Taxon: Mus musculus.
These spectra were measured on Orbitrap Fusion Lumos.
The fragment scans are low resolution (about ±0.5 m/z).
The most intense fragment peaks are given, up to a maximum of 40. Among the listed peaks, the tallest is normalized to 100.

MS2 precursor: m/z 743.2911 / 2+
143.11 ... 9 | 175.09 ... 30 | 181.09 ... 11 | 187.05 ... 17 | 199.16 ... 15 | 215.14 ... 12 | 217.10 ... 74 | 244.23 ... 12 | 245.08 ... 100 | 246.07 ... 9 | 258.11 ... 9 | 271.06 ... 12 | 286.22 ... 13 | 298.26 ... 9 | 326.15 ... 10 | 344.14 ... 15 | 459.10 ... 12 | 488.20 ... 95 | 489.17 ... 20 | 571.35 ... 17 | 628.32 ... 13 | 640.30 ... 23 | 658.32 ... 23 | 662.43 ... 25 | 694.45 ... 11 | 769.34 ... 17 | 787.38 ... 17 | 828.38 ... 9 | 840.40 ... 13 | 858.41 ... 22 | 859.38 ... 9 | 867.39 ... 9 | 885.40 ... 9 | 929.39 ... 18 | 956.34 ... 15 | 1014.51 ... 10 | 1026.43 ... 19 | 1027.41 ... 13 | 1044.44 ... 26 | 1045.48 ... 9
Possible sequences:
  DEVDAAEST[+79.9663]PTDR, 85%
  DEVDAAES[+79.9663]TPTDR, 15%
Same sequence; the site is what is uncertain.
Modifications: phosphorylation on T9; Formula: C55H89N16O30P; Calculated mass: 1484.5668 Da; Share of listed intensity explained: 67%; Cleavages seen: 7 of 12; Observed mass: 1484.568 Da
Fragment matches (first sequence): 245.08 b2 | 488.20 y4 | 217.10 a2 | 175.09 y1 | 1044.44 y10-H3PO4 | 658.32 y6-H3PO4 | 858.41 y8-H3PO4 | 489.17 y4+i | 929.39 y9-H3PO4 | 571.35 y5-H3PO4 | 787.38 y7-H3PO4 | 956.34 y8 | 344.14 b3 | 1027.41 y9 | 459.10 b4 | 694.45 prec-H3PO4^2 | 326.15 b3-H2O | 859.38 y8-H3PO4+i | 885.40 y7 | 1045.48 y10-H3PO4+i